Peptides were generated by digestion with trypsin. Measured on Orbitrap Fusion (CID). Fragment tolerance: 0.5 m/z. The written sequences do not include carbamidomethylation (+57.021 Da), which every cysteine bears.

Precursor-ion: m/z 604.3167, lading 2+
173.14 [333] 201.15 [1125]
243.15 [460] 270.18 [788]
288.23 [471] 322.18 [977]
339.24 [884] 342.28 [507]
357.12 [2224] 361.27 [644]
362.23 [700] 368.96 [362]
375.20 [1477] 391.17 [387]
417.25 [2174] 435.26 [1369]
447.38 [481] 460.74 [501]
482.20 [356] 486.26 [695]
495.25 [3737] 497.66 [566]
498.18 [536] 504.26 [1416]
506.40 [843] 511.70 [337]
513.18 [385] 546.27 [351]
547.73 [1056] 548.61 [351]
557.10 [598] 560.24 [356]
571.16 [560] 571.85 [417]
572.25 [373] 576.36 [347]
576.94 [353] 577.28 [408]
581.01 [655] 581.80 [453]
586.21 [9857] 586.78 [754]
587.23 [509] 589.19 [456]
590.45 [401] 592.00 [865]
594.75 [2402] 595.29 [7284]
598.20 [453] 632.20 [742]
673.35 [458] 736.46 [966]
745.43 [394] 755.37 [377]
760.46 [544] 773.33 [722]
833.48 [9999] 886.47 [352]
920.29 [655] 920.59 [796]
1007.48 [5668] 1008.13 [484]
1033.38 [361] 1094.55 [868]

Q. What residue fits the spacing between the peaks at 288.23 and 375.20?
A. With a residue mass of 87.03, serine (S) matches the gap of 86.97.

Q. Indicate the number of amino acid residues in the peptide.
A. Its length is 11 residues.

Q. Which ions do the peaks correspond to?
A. y2 322.18, y3 435.26, y4 506.40, y6 736.46, y7 833.48, y8 920.59, y8^2 460.74, y9 1007.48, y9^2 504.26, y10 1094.55, y10^2 547.73, b2 201.15, b3 288.23, b4 375.20, b8 773.33, b9 886.47, y9-H2O^2 495.25, b3-H2O 270.18, b4-H2O 357.12, b8-H2O 755.37, a2 173.14, a8 745.43, y3-H2O or y7^2 417.25, prec-H2O^2 595.29

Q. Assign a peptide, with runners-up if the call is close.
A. LSSSPTEAIFR - confident, 99%

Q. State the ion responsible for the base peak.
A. m/z 833.48, ion y7, the last 7 residues (PTEAIFR), charge 1+.

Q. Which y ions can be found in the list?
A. y2, y3, y4, y6, y7, y8, y9 and y10.